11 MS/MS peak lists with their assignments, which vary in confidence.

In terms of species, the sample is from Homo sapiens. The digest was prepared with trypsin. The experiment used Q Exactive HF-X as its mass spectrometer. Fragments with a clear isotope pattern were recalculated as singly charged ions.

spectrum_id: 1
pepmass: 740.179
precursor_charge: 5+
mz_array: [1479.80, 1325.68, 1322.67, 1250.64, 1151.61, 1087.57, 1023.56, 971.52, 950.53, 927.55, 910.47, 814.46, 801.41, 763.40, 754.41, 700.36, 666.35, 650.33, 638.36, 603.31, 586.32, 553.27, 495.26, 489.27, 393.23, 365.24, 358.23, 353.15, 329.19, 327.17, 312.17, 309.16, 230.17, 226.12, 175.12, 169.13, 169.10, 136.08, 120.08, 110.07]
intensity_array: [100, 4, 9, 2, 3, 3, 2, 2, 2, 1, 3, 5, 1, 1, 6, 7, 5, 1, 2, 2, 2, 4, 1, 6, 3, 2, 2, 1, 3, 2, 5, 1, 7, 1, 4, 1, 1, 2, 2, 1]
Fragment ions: 175.12 -> y1 +R | 603.31 -> y5 | 700.36 -> y6 +P | 801.41 -> y7 +T | 971.52 -> y9 +GL | 358.23 -> b2 +(tmt)-GA | 489.27 -> b3 +M | 586.32 -> b4 +P | 754.41 -> b6 +PA | 950.53 -> b8 +PV | 230.17 -> cleaved tag
Rank 1: (tmt)-GAMPPAPVPAGTPAPPGPATM(ox)MPDGTLGLTPPTTER 0.45 or (tmt)-GAMPPAPVPAGTPAPPGPATMM(ox)PDGTLGLTPPTTER 0.45
The site of the modification is ambiguous.

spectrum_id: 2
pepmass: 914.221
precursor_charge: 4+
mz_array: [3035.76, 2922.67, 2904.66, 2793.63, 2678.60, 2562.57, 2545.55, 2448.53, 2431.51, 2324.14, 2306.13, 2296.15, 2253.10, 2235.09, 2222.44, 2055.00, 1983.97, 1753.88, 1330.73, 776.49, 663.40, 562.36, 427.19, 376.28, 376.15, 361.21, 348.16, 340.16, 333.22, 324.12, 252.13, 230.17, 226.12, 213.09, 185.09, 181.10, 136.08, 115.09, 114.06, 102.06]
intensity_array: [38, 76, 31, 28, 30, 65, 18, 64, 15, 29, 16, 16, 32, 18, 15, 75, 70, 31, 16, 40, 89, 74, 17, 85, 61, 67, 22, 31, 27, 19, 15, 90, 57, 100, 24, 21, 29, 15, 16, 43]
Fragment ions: 376.28 -> y1 +K(tmt) | 562.36 -> y2 +W | 663.40 -> y3 +T | 776.49 -> y4 +L | 1330.73 -> y9 | 361.21 -> b1 +(tmt)-M | 1753.88 -> b11 | 1983.97 -> b13 +TE | 2055.00 -> b14 +A | 2253.10 -> b16 +PT | 2324.14 -> b17 +A | 2235.09 -> b16-H2O | 2306.13 -> b17-H2O | 333.22 -> a1 | 2296.15 -> a17 | 226.12 -> int(PQ) | 340.16 -> int(PQN) | 427.19 -> int(PQNS) | 102.06 -> imm. E | 230.17 -> cleaved tag
Rank 1: (tmt)-MPTFESEETK(tmt)DTEAPTAPQNSQLTWK(tmt) 0.90

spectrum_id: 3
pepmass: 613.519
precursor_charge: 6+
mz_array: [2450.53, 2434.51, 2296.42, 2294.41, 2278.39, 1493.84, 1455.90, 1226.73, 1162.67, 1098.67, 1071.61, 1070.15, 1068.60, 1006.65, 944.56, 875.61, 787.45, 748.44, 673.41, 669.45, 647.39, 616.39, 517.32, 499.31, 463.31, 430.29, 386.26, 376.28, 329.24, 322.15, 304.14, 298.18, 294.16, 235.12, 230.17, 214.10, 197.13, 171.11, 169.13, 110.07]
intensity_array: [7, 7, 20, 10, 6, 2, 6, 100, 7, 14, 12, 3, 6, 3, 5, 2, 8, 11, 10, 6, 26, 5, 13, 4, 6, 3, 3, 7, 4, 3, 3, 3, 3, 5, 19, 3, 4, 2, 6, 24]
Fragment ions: 376.28 -> y1 +K(tmt) | 463.31 -> y2 +S | 647.39 -> y4 +PS | 748.44 -> y5 +T | 944.56 -> y7 +PV | 329.24 -> b1 +(tmt)-V | 430.29 -> b2 +T | 517.32 -> b3 +S | 616.39 -> b4 +V | 673.41 -> b5 +G | 787.45 -> b6 +N | 1455.90 -> b10 | 1493.84 -> y24-NH3^2 | 499.31 -> b3-H2O | 298.18 -> int(LPS) | 304.14 -> int(PHS-H2O) | 322.15 -> int(PHS) | 669.45 -> int(PTIK(tmt)) | 110.07 -> imm. H | 230.17 -> cleaved tag
Rank 1: (tmt)-VTSVGNPTIK(tmt)PHSVPSHTLPSHPVTPSSK(tmt) 0.90

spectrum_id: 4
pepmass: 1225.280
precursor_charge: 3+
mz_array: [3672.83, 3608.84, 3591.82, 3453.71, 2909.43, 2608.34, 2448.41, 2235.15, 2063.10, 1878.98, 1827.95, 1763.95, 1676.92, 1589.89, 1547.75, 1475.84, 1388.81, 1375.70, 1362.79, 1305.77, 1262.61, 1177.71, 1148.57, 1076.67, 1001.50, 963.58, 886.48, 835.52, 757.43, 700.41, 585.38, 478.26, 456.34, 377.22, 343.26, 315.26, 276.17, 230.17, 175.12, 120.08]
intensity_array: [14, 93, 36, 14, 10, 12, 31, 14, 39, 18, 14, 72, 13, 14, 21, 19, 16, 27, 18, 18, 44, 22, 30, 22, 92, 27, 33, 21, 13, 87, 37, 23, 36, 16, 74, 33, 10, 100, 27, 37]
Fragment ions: 175.12 -> y1 +R | 276.17 -> y2 +T | 377.22 -> y3 +T | 478.26 -> y4 +T | 835.52 -> y5 +K(tmt) | 963.58 -> y6 +Q | 1076.67 -> y7 +I | 1177.71 -> y8 +T | 1305.77 -> y9 +Q | 1827.95 -> y14 | 343.26 -> b1 +(tmt)-L | 456.34 -> b2 +L | 585.38 -> b3 +E | 700.41 -> b4 +D | 757.43 -> b5 +G | 886.48 -> b6 +E | 1001.50 -> b7 +D | 1148.57 -> b8 +F | 1262.61 -> b9 +N | 1375.70 -> b10 +L | 1547.75 -> b12 +GD | 1388.81 -> y10-CH4SO | 1475.84 -> y11-CH4SO | 1589.89 -> y12-CH4SO | 1676.92 -> y13-CH4SO | 1763.95 -> y14-CH4SO | 1878.98 -> y15-CH4SO | 2063.10 -> y17-CH4SO | 2235.15 -> y19-CH4SO | 315.26 -> a1 | 120.08 -> imm. F | 230.17 -> cleaved tag
Rank 1: (tmt)-LLEDGEDFNLGDALDSSNSM(ox)QTIQK(tmt)TTTR 0.99

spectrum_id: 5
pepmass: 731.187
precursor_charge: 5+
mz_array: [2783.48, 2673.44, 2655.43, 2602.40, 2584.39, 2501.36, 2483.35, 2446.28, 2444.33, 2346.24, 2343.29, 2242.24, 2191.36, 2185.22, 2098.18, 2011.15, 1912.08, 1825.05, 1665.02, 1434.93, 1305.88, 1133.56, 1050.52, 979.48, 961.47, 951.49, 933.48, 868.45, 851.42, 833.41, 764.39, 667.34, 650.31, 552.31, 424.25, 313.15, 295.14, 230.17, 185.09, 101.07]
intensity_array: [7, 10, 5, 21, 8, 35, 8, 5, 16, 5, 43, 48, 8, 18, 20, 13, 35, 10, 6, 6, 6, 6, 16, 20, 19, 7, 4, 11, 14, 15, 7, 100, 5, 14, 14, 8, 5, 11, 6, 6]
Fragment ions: 1305.88 -> y5 | 1434.93 -> y6 +E | 1665.02 -> y8 +TE | 1825.05 -> y9 +C(cam) | 1912.08 -> y10 +S | 2011.15 -> y11 +V | 2098.18 -> y12 +S | 2185.22 -> y13 +S | 2242.24 -> y14 +G | 2343.29 -> y15 +T | 2444.33 -> y16 +T | 2501.36 -> y17 +G | 2602.40 -> y18 +T | 2673.44 -> y19 +A | 424.25 -> b2 +(tmt)-GH | 552.31 -> b3 +Q | 667.34 -> b4 +D | 764.39 -> b5 +P | 851.42 -> b6 +S | 979.48 -> b7 +Q | 1050.52 -> b8 +A | 2483.35 -> y17-H2O | 2584.39 -> y18-H2O | 2655.43 -> y19-H2O | 2783.48 -> y20-H2O | 650.31 -> b4-NH3 | 833.41 -> b6-H2O | 961.47 -> b7-H2O | 1133.56 -> b9-H2O | 951.49 -> a7 | 185.09 -> int(PS) | 295.14 -> int(PSQ-H2O) | 313.15 -> int(PSQ) | 101.07 -> imm. Q | 230.17 -> cleaved tag
Rank 1: (tmt)-GHQDPSQATGTTGSSVSC(cam)TEEK(tmt)K(tmt)QSK(tmt) 0.99

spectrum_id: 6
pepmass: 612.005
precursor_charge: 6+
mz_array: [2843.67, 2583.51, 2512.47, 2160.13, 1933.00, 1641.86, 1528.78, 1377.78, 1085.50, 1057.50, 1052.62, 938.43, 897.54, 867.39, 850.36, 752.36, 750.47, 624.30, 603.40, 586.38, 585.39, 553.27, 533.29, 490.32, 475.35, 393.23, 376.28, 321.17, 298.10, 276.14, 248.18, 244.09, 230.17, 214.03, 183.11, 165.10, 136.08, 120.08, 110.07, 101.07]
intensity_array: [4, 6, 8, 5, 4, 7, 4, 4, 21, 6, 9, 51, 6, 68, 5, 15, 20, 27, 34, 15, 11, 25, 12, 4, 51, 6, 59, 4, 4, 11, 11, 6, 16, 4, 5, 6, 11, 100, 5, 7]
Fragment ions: 1052.62 -> y6 | 1377.78 -> y9 +PLD | 1933.00 -> b15 | 101.07 -> imm. Q | 110.07 -> imm. H | 120.08 -> imm. F | 136.08 -> imm. Y | 230.17 -> cleaved tag
Rank 1: (tmt)-VQC(cam)C(cam)LYFIAPSGHGLK(tmt)PLDIEFMK(tmt)R 0.60

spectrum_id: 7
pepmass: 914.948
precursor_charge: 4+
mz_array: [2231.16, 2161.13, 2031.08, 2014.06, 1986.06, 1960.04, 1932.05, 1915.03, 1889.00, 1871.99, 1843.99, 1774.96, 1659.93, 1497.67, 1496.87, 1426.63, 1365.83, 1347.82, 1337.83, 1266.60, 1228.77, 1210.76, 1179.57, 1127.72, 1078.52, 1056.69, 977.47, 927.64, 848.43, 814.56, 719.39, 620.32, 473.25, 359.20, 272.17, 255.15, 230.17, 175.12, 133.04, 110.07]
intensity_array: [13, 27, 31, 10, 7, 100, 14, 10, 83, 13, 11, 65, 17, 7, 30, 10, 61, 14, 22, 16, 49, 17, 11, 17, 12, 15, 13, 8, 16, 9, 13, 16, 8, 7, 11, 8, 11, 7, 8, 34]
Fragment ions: 175.12 -> y1 +R | 272.17 -> y2 +P | 359.20 -> y3 +S | 473.25 -> y4 +N | 620.32 -> y5 +F | 719.39 -> y6 +V | 848.43 -> y7 +E | 977.47 -> y8 +E | 1078.52 -> y9 +T | 1179.57 -> y10 +T | 1266.60 -> y11 +S | 1426.63 -> y12 +C(cam) | 1497.67 -> y13 +A | 814.56 -> b3 +(tmt)-K(tmt)NI | 927.64 -> b4 +I | 1056.69 -> b5 +E | 1127.72 -> b6 +A | 1228.77 -> b7 +T | 1365.83 -> b8 +H | 1496.87 -> b9 +M | 1659.93 -> b10 +Y | 1774.96 -> b11 +D | 1889.00 -> b12 +N | 1960.04 -> b13 +A | 2031.08 -> b14 +A | 2231.16 -> b16 +EA | 255.15 -> y2-NH3 | 1210.76 -> b7-H2O | 1347.82 -> b8-H2O | 1871.99 -> b12-NH3 | 2014.06 -> b14-NH3 | 1337.83 -> a8 | 1932.05 -> a13 | 110.07 -> imm. H | 133.04 -> imm. C(cam) | 230.17 -> cleaved tag
Rank 1: (tmt)-K(tmt)NIIEATHMYDNAAEAC(cam)STTEEVFNSPR 0.99

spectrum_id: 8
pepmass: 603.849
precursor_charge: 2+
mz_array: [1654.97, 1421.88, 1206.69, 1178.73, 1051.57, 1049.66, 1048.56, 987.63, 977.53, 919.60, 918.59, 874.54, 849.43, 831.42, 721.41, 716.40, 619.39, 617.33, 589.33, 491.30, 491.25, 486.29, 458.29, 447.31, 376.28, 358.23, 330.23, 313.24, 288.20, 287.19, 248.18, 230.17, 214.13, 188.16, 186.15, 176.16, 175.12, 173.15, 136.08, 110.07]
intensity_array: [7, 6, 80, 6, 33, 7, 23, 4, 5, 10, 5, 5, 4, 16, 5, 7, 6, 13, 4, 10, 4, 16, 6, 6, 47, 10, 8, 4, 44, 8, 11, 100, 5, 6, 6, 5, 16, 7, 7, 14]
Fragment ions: 376.28 -> y1 +K(tmt) | 491.30 -> y2 +D | 721.41 -> y4 +MV | 287.19 -> b1 +(tmt)-G | 358.23 -> b2 +A | 486.29 -> b3 +Q | 617.33 -> b4 +M | 716.40 -> b5 +V | 831.42 -> b6 +D | 330.23 -> a2 | 458.29 -> a3 | 589.33 -> a4 | 1206.69 -> parent | 230.17 -> cleaved tag
Rank 1: (tmt)-GAQMVDK(tmt) 0.99

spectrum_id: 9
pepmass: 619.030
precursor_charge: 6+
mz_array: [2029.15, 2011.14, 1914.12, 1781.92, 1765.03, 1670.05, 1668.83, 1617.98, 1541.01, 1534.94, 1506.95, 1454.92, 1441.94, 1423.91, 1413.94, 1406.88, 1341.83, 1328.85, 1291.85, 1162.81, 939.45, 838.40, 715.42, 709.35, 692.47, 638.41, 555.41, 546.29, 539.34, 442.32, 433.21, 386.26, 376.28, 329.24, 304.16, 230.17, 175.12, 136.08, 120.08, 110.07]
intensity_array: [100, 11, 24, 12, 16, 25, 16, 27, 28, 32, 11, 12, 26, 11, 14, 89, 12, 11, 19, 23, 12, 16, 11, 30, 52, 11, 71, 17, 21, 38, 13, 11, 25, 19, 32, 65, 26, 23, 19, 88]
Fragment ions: 376.28 -> y1 +K(tmt) | 539.34 -> y2 +Y | 638.41 -> y3 +V | 1341.83 -> y7 | 1454.92 -> y8 +L | 1328.85 -> b6 | 1441.94 -> b7 +I | 1541.01 -> b8 +V | 1670.05 -> b9 +E | 1914.12 -> b11 +ED | 2029.15 -> b12 +D | 2011.14 -> b12-H2O | 1413.94 -> a7 | 120.08 -> imm. F | 136.08 -> imm. Y | 230.17 -> cleaved tag
Rank 1: (tmt)-K(tmt)EGK(tmt)PTIVEEDDPELFK(tmt)QAVYK(tmt) 0.99

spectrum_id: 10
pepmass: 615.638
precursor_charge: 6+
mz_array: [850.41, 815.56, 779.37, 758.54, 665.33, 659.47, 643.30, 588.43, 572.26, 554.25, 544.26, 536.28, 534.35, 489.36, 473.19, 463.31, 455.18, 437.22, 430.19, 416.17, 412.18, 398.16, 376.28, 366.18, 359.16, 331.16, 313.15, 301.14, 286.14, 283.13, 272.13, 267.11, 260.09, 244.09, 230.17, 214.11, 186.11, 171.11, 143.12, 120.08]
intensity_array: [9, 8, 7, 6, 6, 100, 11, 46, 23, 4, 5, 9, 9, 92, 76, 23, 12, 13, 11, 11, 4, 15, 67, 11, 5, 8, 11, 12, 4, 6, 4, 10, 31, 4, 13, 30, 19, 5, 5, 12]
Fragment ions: 376.28 -> y1 +K(tmt) | 463.31 -> y2 +S | 534.35 -> y3 +A | 267.11 -> b2 +(ac)-SH | 366.18 -> b3 +V | 437.22 -> b4 +A | 536.28 -> b5 +V | 665.33 -> b6 +E | 779.37 -> b7 +N | 850.41 -> b8 +A | 286.14 -> int(GLD) | 430.19 -> int(DLNS) | 120.08 -> imm. F | 230.17 -> cleaved tag
Rank 1: (ac)-SHVAVENALGLDQQFAGLDLNSSDNQSGGSTASK(tmt) 0.90

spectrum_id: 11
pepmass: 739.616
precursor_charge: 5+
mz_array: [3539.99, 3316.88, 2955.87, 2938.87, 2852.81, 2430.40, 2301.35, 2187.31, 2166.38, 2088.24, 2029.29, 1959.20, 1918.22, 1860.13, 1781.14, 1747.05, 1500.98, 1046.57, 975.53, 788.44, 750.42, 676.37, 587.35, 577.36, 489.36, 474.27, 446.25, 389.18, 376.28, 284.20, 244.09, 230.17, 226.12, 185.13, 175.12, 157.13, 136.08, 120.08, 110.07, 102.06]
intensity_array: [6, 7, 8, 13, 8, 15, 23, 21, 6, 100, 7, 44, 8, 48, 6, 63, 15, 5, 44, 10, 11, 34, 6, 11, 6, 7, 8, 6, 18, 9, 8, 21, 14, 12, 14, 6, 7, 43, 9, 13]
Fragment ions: 175.12 -> y1 +R | 474.27 -> y4 +AVE | 587.35 -> y5 +L | 750.42 -> y6 +Y | 975.53 -> y8 +PQ | 1046.57 -> y9 +A | 1500.98 -> b8 | 1747.05 -> b10 +MD | 1860.13 -> b11 +L | 1959.20 -> b12 +V | 2088.24 -> b13 +E | 2187.31 -> b14 +V | 2301.35 -> b15 +N | 2430.40 -> b16 +E | 157.13 -> int(LA-CO) | 185.13 -> int(LA) | 226.12 -> int(PQ) | 244.09 -> int(NE) | 284.20 -> int(LAV) | 389.18 -> int(PQY) | 102.06 -> imm. E | 120.08 -> imm. F | 136.08 -> imm. Y | 230.17 -> cleaved tag
Rank 1: (tmt)-K(tmt)AGLSLK(tmt)DMDLVEVNEAFAPQYLAVER 0.99